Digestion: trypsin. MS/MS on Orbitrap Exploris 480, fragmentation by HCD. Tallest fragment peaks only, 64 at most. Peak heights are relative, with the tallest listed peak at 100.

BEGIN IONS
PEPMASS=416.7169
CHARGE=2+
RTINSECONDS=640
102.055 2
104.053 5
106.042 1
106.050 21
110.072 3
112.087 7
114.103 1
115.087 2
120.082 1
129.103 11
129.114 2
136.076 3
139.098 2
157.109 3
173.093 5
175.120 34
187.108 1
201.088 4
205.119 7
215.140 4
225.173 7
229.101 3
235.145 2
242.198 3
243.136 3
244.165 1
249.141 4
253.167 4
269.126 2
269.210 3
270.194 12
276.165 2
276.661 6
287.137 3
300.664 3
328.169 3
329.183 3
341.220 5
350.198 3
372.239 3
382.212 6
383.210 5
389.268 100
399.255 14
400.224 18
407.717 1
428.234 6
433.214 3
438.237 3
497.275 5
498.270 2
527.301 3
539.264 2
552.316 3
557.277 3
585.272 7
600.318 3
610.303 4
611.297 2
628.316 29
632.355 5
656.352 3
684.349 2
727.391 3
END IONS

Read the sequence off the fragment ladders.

The precursor ion at m/z 416.7169 carries charge 2+, so its neutral mass is 831.419 Da.

y series, read from the C-terminus, starting from water plus a proton (19.018):
y1 106.050: +87.032 = S
y2 205.119: +99.069 = V
y4 433.214: +228.095 = a gap consistent with D + L/I, or E + V, or M + P, or N + N
Subtract the last y ion from the whole peptide (MH+): 399.21 = a gap of unknown composition

b series, N-terminal residue first, counted from a proton (1.007):
b2 201.088: +200.081 = a gap consistent with A + E, or C + P
b3 329.183: +128.095 = K
b4 400.224: +71.041 = A
b5 497.275: +97.051 = P
b6 628.316: +131.041 = M
b7 727.391: +99.075 = V
Spacing between the final b ion and MH+ minus water: 87.02 = S

These singly charged ions give only part of the sequence: (200.081 Da)KAPMVS.

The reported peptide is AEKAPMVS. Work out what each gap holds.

- AE: calculated 200.080, observed 200.081
Total: 831.416 Da calculated, 831.419 Da from the precursor.

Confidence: 99%
Peak identities: E immonium at 102.055; M immonium at 104.053; y1 at 106.050; a2 at 173.093; y2-H2O at 187.108; b2 at 201.088; y2 at 205.119; b5++ at 249.141; int(PMV) at 328.169; b3 at 329.183; b4-H2O at 382.212; b4 at 400.224; int(KAPM) at 428.234; y4 at 433.214; b5 at 497.275; a6 at 600.318; b6-H2O at 610.303; b6 at 628.316; b7 at 727.391